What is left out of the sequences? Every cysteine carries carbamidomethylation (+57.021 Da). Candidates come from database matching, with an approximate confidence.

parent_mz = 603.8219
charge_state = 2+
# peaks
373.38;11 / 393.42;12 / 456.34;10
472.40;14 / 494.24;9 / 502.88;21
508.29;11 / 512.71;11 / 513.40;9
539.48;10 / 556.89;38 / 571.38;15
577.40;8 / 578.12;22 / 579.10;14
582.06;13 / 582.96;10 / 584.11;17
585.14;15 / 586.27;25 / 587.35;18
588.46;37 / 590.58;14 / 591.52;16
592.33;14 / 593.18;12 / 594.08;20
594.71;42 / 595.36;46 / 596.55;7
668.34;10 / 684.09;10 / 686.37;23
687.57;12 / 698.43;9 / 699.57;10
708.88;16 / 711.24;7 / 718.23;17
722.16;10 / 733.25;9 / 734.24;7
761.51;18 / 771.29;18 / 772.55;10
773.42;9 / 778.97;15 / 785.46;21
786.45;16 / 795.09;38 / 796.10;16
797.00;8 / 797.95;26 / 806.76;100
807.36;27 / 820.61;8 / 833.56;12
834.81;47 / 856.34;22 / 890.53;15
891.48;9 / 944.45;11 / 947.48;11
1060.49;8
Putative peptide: DSNGFDVVILK
Posterior probability: 0.99
Could also be: none
Mods: none
Elemental formula: C54H87N13O18
Error: +0.0 ppm
Matched intensity: 17%
Bond coverage: 8 of 10
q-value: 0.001
From protein: glucose-6-phosphate 1-epimerase (KP509_29G016800, A0A8T2R6N2)
Taxon: Ceratopteris richardii
Precursor neutral mass: 1205.629 Da
Stretches of unproven order: D1-N3
Matched peaks: y3 = 373.38, y4 = 472.40, y5 = 571.38, precursor-H2O++ = 594.71, y6 = 686.37, y6 isotope = 687.57, b7-NH3 = 718.23, y7 = 833.56, y8 = 890.53, y8 isotope = 891.48, b9 = 947.48, b10 = 1060.49

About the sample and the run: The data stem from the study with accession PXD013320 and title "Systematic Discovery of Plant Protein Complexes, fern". The sample originates from Ceratopteris richardii. Sample details: run type: fraction series; material: frond extract; extract: native extract, size exclusion chromatography. The proteins were cleaved with trypsin. The mass spectrometer was Orbitrap Fusion. The fragment scans are low resolution (about ±0.5 m/z).